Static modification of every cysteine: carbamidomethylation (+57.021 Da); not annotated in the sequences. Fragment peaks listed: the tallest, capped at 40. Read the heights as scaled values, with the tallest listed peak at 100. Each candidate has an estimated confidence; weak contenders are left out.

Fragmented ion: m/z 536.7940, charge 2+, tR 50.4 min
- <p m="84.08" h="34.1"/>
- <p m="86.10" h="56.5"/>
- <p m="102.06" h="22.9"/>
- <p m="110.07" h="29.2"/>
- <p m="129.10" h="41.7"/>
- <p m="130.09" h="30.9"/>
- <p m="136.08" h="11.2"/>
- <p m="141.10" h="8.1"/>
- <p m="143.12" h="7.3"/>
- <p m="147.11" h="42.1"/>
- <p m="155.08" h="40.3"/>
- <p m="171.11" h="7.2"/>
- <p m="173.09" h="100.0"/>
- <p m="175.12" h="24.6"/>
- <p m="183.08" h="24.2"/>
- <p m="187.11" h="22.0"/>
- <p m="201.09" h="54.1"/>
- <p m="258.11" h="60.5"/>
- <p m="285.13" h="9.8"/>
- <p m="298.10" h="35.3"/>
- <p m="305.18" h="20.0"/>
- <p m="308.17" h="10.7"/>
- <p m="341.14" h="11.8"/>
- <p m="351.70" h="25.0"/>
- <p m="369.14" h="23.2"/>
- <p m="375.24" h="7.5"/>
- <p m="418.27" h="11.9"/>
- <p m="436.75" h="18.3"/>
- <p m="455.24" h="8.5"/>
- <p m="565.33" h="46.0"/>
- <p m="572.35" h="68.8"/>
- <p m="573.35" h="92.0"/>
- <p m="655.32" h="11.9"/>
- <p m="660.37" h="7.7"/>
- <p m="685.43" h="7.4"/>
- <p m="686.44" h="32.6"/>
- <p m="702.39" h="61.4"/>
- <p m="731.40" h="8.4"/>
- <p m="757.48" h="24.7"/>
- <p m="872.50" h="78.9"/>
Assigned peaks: 147.11 is y1+, 305.18 is y3+, 418.27 is y4+, 565.33 is y5+, 702.39 is y6+, 351.70 is y6++, 872.50 is y8+, 436.75 is y8++, 201.09 is b2+, 258.11 is b3+, 655.32 is b6+, 129.10 is y1-H2O+, 130.09 is y1-NH3+, 183.08 is b2-H2O+, 173.09 is a2+, 143.12 is GL-CO internal, 171.11 is GL internal, 285.13 is HF internal, 308.17 is GLH internal, 455.24 is GLHF internal, 84.08 is imm. K-NH3, 86.10 is imm. L/I, 102.06 is imm. E, 110.07 is imm. H
Assignment: AEGLHFLGTK [99%]
Modifications: none; Formula: C49H77N13O14; Precursor mass error: +2.0 ppm; Bonds covered: 7 of 9; Observed mass: 1071.573 Da

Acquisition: The sample material stems from Microbacterium sp. Proteins separated briefly by SDS-PAGE, excised as polyacrylamide bands, trypsin-digested; peptides analysed by nanoLC-MS/MS on a Q Exactive HF with a 180-min gradient. Sample conditions: strain: Viu2A. enzyme=trypsin. Recorded on Q Exactive HF.